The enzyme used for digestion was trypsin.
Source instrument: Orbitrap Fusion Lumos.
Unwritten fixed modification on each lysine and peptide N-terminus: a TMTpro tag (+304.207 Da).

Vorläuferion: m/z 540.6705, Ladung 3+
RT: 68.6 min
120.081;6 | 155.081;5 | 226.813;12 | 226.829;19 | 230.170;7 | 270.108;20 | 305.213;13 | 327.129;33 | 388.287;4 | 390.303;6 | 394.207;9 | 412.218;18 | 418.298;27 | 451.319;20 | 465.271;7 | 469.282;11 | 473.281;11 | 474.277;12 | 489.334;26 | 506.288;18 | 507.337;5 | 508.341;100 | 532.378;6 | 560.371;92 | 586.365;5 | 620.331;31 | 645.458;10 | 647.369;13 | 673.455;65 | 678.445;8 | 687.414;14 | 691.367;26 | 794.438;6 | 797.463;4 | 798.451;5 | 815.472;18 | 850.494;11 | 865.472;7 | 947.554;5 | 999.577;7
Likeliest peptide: IAAIPGDGIGK, 0.99
Modifications: only the fixed ones
Elemental formula: C61[13C]14H128N14[15N]4O20
Precursor mass error: -0.4 ppm
Cleavages seen: 9 of 10
Order not fixed by the main ion series: G6-D7
Peak assignments: y_1 at 451.319 | y_2 at 508.341 | y_4 at 678.445 | y_6 at 850.494 | y_7 at 947.554 | y_7++ at 474.277 | b_1 at 418.298 | b_2 at 489.334 | b_3 at 560.371 | b_4 at 673.455 | b_8 at 999.577 | y_7-H2O++ at 465.271 | a_1 at 390.303 | a_3 at 532.378 | a_4 at 645.458 | internal PG at 155.081 | internal PGD at 270.108 | internal PGDG at 327.129 | cleaved tag at 305.213
Apparently also in the isolation window: SNNALQTIINAR (3+, m/z 540.31): y_4 at 473.281 | b_2 at 506.288 | y_5 at 586.365 | b_3 at 620.331 | y_6 at 687.414 | b_4 at 691.367 | y_7 at 815.472